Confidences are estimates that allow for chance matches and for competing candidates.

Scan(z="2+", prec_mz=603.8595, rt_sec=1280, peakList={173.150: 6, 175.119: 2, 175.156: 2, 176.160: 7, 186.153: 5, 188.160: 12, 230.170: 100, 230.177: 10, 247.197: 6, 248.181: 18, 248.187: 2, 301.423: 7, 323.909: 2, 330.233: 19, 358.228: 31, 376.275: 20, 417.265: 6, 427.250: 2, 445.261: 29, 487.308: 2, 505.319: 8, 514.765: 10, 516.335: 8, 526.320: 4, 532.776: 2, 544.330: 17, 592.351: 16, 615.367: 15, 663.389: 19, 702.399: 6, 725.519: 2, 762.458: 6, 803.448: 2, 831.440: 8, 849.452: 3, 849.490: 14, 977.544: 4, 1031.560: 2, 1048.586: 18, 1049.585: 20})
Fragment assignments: 230.170 (whole tag), 330.233 (a1), 358.228 (b1), 376.275 (y1), 417.265 (a2), 427.250 (b2-H2O), 445.261 (b2), 487.308 (y2-H2O), 505.319 (y2), 516.335 (a3), 526.320 (b3-H2O), 544.330 (b3), 592.351 (y3), 615.367 (b4), 663.389 (y4), 702.399 (b5), 762.458 (y5), 803.448 (a6), 831.440 (b6), 849.490 (y6)
Candidates, best first:
1. (tmt)-QSVASEK(tmt) - near certain
Elemental formula: C46[13C]8H93N11[15N]2O17
Precursor error: +1.9 ppm
From protein: Brefeldin A-inhibited guanine nucleotide-exchange protein 2 (Arfgef2, A2A5R2)
Residues: 851-857
Measured neutral mass: 1205.704 Da
Residues the ladder does not order: none

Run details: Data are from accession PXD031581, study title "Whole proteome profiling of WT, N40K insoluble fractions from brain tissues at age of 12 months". The sample derives from Mus musculus. Recorded for this sample: run type: fraction series; material: hippocampus; time: 12 months of age; extract: RIPA-insoluble fraction (8 M urea, 2% SDS); tmt mix: wild type and N40K transgenic; fraction: 36. Proteins were cut into peptides with trypsin. Acquired on Q Exactive HF with HCD.